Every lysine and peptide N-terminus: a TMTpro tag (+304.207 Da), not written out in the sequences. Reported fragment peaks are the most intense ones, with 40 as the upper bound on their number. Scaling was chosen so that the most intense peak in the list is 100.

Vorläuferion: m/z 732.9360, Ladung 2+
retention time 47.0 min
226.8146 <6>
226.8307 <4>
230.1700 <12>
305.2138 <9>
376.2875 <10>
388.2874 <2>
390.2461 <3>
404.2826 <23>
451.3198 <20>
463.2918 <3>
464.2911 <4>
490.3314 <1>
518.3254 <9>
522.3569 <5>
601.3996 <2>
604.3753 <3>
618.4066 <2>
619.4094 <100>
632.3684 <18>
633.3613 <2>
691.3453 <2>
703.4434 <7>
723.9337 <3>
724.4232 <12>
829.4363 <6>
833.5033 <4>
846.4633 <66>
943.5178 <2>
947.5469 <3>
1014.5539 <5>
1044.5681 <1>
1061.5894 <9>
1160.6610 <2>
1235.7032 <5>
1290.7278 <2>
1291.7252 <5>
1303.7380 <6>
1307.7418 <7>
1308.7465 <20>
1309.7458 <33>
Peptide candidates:
#1 VNNVDPAK	0.99
PTMs: only the fixed ones; Molecular formula: C52[13C]14H111N13[15N]4O19; Mass error: -1.3 ppm; Backbone bonds with an ion: 6 of 7; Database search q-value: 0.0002; Neutral mass: 1463.857 Da
Identified fragments:
226.8146 <6> (?)
226.8307 <4> (?)
230.1700 <12> (?)
305.2138 <9> (intact tag)
376.2875 <10> (a1)
388.2874 <2> (?)
390.2461 <3> (?)
404.2826 <23> (b1)
451.3198 <20> (y1)
463.2918 <3> (?)
464.2911 <4> (?)
490.3314 <1> (a2)
518.3254 <9> (b2)
522.3569 <5> (y2)
601.3996 <2> (y3-18)
604.3753 <3> (a3)
618.4066 <2> (?)
619.4094 <100> (y3)
632.3684 <18> (b3)
633.3613 <2> (?)
691.3453 <2> (?)
703.4434 <7> (?)
723.9337 <3> (precursor-18^2)
724.4232 <12> (precursor-17^2)
829.4363 <6> (b5-17)
833.5033 <4> (y5)
846.4633 <66> (b5)
943.5178 <2> (b6)
947.5469 <3> (y6)
1014.5539 <5> (b7)
1044.5681 <1> (y7-17)
1061.5894 <9> (y7)
1160.6610 <2> (?)
1235.7032 <5> (?)
1290.7278 <2> (?)
1291.7252 <5> (?)
1303.7380 <6> (?)
1307.7418 <7> (?)
1308.7465 <20> (?)
1309.7458 <33> (?)

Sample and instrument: For digestion, trypsin was used. Spectra from Orbitrap Fusion Lumos.